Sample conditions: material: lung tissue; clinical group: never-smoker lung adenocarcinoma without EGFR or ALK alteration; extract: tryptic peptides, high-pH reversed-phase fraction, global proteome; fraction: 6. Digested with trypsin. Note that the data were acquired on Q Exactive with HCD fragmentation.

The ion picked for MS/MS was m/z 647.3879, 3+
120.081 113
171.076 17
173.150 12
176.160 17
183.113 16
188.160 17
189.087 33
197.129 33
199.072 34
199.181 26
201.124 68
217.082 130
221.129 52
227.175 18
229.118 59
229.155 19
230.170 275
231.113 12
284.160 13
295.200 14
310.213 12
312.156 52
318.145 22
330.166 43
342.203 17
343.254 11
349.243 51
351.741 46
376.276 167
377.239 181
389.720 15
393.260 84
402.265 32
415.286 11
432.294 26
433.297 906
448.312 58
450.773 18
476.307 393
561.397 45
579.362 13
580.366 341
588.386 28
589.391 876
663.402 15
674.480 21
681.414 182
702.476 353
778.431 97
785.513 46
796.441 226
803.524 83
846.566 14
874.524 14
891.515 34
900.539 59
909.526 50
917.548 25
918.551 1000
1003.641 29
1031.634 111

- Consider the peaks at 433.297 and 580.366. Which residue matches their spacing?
  The peaks are 147.069 apart, matching phenylalanine (F) with residue mass 147.068.

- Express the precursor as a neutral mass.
  Subtract 1.00728 from the m/z and multiply the result by 3: 1939.142 Da.

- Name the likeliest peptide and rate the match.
  [TMT6plex]-FVLITDILDTFGK[TMT6plex] - near certain, 99%

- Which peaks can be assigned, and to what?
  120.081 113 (immonium F)
171.076 17 (n/a)
173.150 12 (n/a)
176.160 17 (n/a)
183.113 16 (n/a)
188.160 17 (n/a)
189.087 33 (int. TD-CO)
197.129 33 (n/a)
199.072 34 (int. TD-H2O)
199.181 26 (int. LI-CO)
201.124 68 (int. DI-CO)
217.082 130 (int. TD)
221.129 52 (n/a)
227.175 18 (int. LI)
229.118 59 (int. DI)
229.155 19 (n/a)
230.170 275 (intact tag)
231.113 12 (n/a)
284.160 13 (n/a)
295.200 14 (n/a)
310.213 12 (n/a)
312.156 52 (int. ITD-H2O)
318.145 22 (n/a)
330.166 43 (int. ITD)
342.203 17 (int. DIL)
343.254 11 (n/a)
349.243 51 (a(1))
351.741 46 (n/a)
376.276 167 (y(1))
377.239 181 (b(1))
389.720 15 (y(5)-H2O 2+)
393.260 84 (n/a)
402.265 32 (n/a)
415.286 11 (y(2)-H2O)
432.294 26 (n/a)
433.297 906 (y(2))
448.312 58 (a(2))
450.773 18 (n/a)
476.307 393 (b(2))
561.397 45 (a(3))
579.362 13 (n/a)
580.366 341 (y(3))
588.386 28 (n/a)
589.391 876 (b(3))
663.402 15 (y(4)-H2O)
674.480 21 (a(4))
681.414 182 (y(4))
702.476 353 (b(4))
778.431 97 (y(5)-H2O)
785.513 46 (b(5)-H2O)
796.441 226 (y(5))
803.524 83 (b(5))
846.566 14 (n/a)
874.524 14 (n/a)
891.515 34 (y(6)-H2O)
900.539 59 (b(6)-H2O)
909.526 50 (y(6))
917.548 25 (n/a)
918.551 1000 (b(6))
1003.641 29 (a(7))
1031.634 111 (b(7))